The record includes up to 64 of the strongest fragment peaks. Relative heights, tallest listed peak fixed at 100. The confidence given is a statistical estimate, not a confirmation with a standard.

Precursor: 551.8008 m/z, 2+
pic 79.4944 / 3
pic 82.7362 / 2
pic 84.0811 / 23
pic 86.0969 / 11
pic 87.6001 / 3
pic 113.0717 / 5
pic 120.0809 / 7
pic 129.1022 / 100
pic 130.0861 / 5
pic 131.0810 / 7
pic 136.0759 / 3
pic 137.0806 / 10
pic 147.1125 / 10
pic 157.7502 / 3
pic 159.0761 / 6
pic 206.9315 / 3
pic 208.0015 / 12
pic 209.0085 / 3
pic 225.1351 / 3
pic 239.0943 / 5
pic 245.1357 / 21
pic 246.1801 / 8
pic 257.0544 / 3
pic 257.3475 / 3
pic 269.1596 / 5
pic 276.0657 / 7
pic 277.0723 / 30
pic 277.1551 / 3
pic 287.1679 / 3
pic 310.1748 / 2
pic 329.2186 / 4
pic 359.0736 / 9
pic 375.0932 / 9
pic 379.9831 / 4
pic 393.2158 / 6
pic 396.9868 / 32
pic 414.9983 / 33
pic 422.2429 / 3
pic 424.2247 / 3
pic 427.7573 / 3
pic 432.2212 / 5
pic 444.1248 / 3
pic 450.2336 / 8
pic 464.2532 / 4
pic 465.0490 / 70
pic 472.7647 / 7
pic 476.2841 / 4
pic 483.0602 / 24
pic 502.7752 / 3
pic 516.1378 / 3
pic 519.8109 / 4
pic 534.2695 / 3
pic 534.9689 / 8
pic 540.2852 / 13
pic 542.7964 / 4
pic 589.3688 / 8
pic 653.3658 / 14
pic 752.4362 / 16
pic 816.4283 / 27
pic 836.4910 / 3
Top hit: GTKYIFM[Oxidation]VK
How sure: 99%
Modifications: oxidation on M7
Monoisotopic mass: 1101.5893 Da
Matched intensity: 48%
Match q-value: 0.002
Protein: E3 ubiquitin-protein ligase Midline-1 (MID1, O15344)
Protein positions: 456-464
Species: Homo sapiens
Neutral mass: 1101.587 Da
Order taken from the database: G1-T2
Matched peaks:
imm. K-NH3 84.08
imm. L/I 86.10
imm. F 120.08
y1-H2O 129.10
y1-NH3 130.09
a2 131.08
imm. Y 136.08
y1 147.11
b2 159.08
y2 246.18
b3-H2O 269.16
b3 287.17
y3-CH4SO 329.22
y3 393.22
int(YIF) 424.22
b4-H2O 432.22
b4 450.23
y7-NH3²⁺ 464.25
y7²⁺ 472.76
y4-CH4SO 476.28
y4 540.29
precursor-H2O²⁺ 542.80
y5-CH4SO 589.37
y5 653.37
y6-CH4SO 752.44
y6 816.43

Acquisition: Sample: Homo sapiens. The samples were not digested with a protease. MS used: Q Exactive HF.